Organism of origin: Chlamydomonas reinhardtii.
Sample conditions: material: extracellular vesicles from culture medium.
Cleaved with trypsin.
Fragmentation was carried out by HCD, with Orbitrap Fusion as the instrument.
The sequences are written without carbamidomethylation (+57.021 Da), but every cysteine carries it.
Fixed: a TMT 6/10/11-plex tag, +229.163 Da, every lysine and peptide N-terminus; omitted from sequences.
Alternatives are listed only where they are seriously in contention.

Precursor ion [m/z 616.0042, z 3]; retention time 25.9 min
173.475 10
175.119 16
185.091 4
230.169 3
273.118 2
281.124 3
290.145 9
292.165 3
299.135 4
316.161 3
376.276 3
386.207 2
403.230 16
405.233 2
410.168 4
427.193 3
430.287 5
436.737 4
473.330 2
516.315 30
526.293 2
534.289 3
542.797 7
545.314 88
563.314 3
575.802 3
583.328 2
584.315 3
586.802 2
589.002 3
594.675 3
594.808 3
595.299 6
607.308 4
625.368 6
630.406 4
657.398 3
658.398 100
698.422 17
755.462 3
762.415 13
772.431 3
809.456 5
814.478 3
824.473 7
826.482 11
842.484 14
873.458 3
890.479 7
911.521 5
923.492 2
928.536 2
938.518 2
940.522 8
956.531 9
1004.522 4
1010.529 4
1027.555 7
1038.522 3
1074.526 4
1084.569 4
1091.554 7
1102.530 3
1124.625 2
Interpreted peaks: 175.119: y1 +R, 290.145: y2 +D, 403.230: y3 +L, 516.315: y4 +L, 762.415: y6 +M[Oxidation]V, 890.479: y7 +Q, 1004.522: y8 +N, 1091.554: y9 +S, 594.808: y10++ +P, 430.287: b2 +SL, 545.314: b3 +D, 658.398: b4 +L, 842.484: b6 +PS, 956.531: b7 +N, 273.118: y2-NH3, 386.207: y3-NH3, 698.422: y6-CH4SO, 826.482: y7-CH4SO, 873.458: y7-NH3, 436.737: y7-H2O++, 940.522: y8-CH4SO, 1027.555: y9-CH4SO, 1074.526: y9-NH3, 824.473: b6-H2O, 938.518: b7-H2O, 630.406: a4, 928.536: a7, 594.675: precursor-CH4SO+++, 185.091: internal PS, 281.124: internal PSN-H2O, 299.135: internal PSN, 427.193: internal PSNQ, 230.169: tag ion
Hits:
#1 SLDLPSNQM[Oxidation]VLLDR	99%
Molecular formula: C76[13C]4H137N20[15N]O26S | From protein: EF-hand domain-containing protein (CHLRE_17g718900v5, A0A2K3CQ62) | Position in protein: 396-409 | Neutral mass: 1844.991 Da